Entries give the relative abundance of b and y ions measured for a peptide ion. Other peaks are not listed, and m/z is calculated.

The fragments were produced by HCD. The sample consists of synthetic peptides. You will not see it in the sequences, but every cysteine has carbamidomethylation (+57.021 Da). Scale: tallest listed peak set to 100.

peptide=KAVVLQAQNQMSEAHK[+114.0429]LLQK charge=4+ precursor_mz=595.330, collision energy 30
147.113;14 "y1",
200.139;5 "b2",
256.184;5 "b5^2",
275.171;11 "y2",
299.208;12 "b3",
320.213;20 "b6^2",
355.732;11 "b7^2",
388.255;11 "y3",
398.276;63 "b4",
440.772;2 "y6^2",
476.290;7 "y7^2",
476.782;5 "b9^2",
501.340;9 "y4",
511.360;70 "b5",
514.268;3 "y12^3",
540.812;11 "y8^2",
545.947;3 "b15^3",
556.954;5 "y13^3",
584.328;33 "y9^2",
639.419;45 "b6",
649.848;63 "y10^2",
710.456;27 "b7",
713.877;28 "y11^2",
714.369;15 "b13^2",
743.477;9 "y5",
770.899;100 "y12^2",
818.417;19 "b15^2",
834.928;18 "y13^2",
838.515;9 "b8",
870.446;36 "y14^2",
880.536;9 "y6",
951.573;6 "y7",
952.557;5 "b9",
1167.648;10 "y9",
1298.688;5 "y10"

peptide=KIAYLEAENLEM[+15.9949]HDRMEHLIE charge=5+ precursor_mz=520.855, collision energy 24
148.060;50 "y1",
242.186;4 "b2",
261.145;21 "y2",
295.189;4 "b5^2",
313.223;10 "b3",
359.710;7 "b6^2",
374.229;3 "y3",
395.229;2 "b7^2",
464.239;5 "y7^2",
476.287;100 "b4",
485.883;3 "y11^3",
511.287;2 "y4",
516.772;11 "b9^2",
523.578;6 "y12^3",
561.592;19 "y13^3",
589.371;54 "b5",
590.282;2 "y9^2",
604.607;23 "y14^3",
628.286;93 "y15^3",
663.800;3 "y10^2",
671.300;35 "y16^3",
697.328;3 "b17^3",
718.413;19 "b6",
728.321;11 "y11^2",
743.014;4 "b18^3",
784.863;5 "y12^2",
789.451;4 "b7",
841.885;9 "y13^2",
906.406;3 "y14^2"

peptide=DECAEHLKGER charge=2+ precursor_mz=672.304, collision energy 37
175.119;78 "y1",
245.077;35 "b2",
361.183;79 "y3",
370.214;27 "y6^2",
405.107;45 "b3",
434.735;11 "y7^2",
470.254;17 "y8^2",
476.145;13 "b4",
489.278;100 "y4",
550.269;48 "y9^2",
602.362;92 "y5",
605.187;10 "b5",
614.791;20 "y10^2",
739.421;99 "y6",
742.246;32 "b6",
855.330;16 "b7",
868.464;56 "y7",
939.501;62 "y8",
1099.531;24 "y9"

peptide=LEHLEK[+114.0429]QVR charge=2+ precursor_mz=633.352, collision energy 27
175.119;9 "y1",
243.134;3 "b2",
274.187;2 "y2",
380.193;23 "b3",
402.246;2 "y3",
493.277;9 "b4",
512.288;100 "y7^2",
576.810;14 "y8^2",
622.320;5 "b5",
644.384;11 "y4",
773.426;28 "y5",
864.457;3 "b6",
886.510;32 "y6",
1023.569;12 "y7",
1091.584;6 "b8"

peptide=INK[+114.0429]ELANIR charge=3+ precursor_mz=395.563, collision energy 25
175.119;22 "y1",
228.134;14 "b2",
237.145;4 "y4^2",
288.203;16 "y2",
293.687;4 "y5^2",
300.161;7 "b4^2",
356.703;3 "b5^2",
358.208;6 "y6^2",
402.246;64 "y3",
470.272;5 "b3",
473.283;100 "y4",
479.277;32 "y7^2",
536.299;30 "y8^2",
586.367;40 "y5",
599.315;19 "b4",
712.399;7 "b5",
715.410;25 "y6",
783.436;3 "b6"

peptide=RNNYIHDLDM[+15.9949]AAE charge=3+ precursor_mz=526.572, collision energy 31
148.060;29 "y1",
219.098;12 "y2",
385.194;2 "b3",
399.704;3 "b6^2",
457.217;15 "b7^2",
513.759;9 "b8^2",
548.258;4 "b4",
571.273;87 "b9^2",
644.791;100 "b10^2",
661.342;10 "b5",
680.309;50 "b11^2",
715.828;4 "b12^2",
798.401;5 "b6",
913.427;4 "b7",
1026.512;2 "b8"

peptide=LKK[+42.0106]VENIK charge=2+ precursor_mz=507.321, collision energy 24
147.113;20 "y1",
242.186;32 "b2",
260.197;3 "y2",
374.240;11 "y3",
386.732;2 "y6^2",
412.292;16 "b3",
450.779;45 "y7^2",
503.282;12 "y4",
602.351;26 "y5",
640.403;4 "b5",
754.446;3 "b6",
772.456;100 "y6",
867.530;12 "b7"

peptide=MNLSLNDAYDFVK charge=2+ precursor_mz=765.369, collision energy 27
147.113;9 "y1",
246.091;100 "b2",
246.181;6 "y2",
359.175;28 "b3",
393.250;9 "y3",
446.207;11 "b4",
508.277;11 "y4",
542.769;2 "y9^2",
559.291;3 "b5",
586.285;2 "y10^2",
642.827;4 "y11^2",
671.340;11 "y5",
673.334;2 "b6",
699.849;3 "y12^2",
742.377;15 "y6",
788.361;1 "b7",
857.404;18 "y7",
971.447;56 "y8",
1084.531;40 "y9",
1137.488;1 "b10",
1171.563;77 "y10",
1284.647;31 "y11",
1398.690;5 "y12"

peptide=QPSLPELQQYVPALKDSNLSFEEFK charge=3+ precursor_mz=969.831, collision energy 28
147.113;13 "y1",
294.181;20 "y2",
450.229;7 "y7^2",
672.328;13 "y11^2",
728.870;7 "y12^2",
786.367;20 "y6",
812.914;93 "y14^2",
862.449;13 "y15^2",
899.451;7 "y7",
1008.010;13 "y17^2",
1013.494;7 "y8",
1021.531;7 "b9",
1072.039;13 "y18^2",
1100.526;13 "y9",
1128.581;20 "y19^2",
1184.595;13 "b10",
1215.553;33 "y10",
1241.629;100 "y21^2",
1243.134;33 "b22^2",
1343.648;20 "y11",
1624.822;87 "y14"

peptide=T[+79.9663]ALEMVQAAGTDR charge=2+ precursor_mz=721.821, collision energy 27
175.119;7 "y1",
253.058;5 "b2",
290.146;6 "y2",
366.142;16 "b3",
391.194;6 "y3",
448.215;25 "y4",
590.289;34 "y6",
595.795;6 "y11^2",
718.348;56 "y7",
817.416;55 "y8",
948.457;52 "y9",
1077.499;100 "y10",
1190.583;6 "y11",
1261.620;9 "y12"

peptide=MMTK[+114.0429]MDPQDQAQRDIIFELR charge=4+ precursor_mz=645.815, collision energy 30
175.119;5 "y1",
263.088;15 "b2",
288.203;20 "y2",
364.136;4 "b3",
417.246;5 "y3",
531.309;4 "y8^2",
564.314;26 "y4",
576.972;79 "y14^3",
595.338;10 "y9^2",
606.274;7 "b4",
615.315;3 "y15^3",
630.857;22 "y10^2",
677.398;14 "y5",
694.886;44 "y11^2",
737.314;3 "b5",
739.708;14 "y17^3",
752.399;86 "y12^2",
773.390;37 "y18^3",
790.482;4 "y6",
816.429;32 "y13^2",
817.070;6 "y19^3",
852.341;19 "b6",
864.955;100 "y14^2",
922.469;29 "y15^2",
952.427;5 "b15^2",
987.989;47 "y16^2"

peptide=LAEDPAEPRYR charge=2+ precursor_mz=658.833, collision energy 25
175.119;2 "y1",
185.128;2 "b2",
429.198;2 "b4",
444.738;100 "y7^2",
502.251;8 "y8^2",
566.773;2 "y9^2",
591.336;8 "y4",
602.291;1 "y10^2",
726.330;5 "b7",
888.469;2 "y7"

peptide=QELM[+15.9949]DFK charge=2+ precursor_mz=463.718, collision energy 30
147.113;35 "y1",
258.108;5 "b2",
294.181;100 "y2",
335.167;15 "y5^2",
371.193;2 "b3",
409.208;35 "y3",
556.244;39 "y4",
633.255;1 "b5",
669.328;34 "y5",
798.370;6 "y6"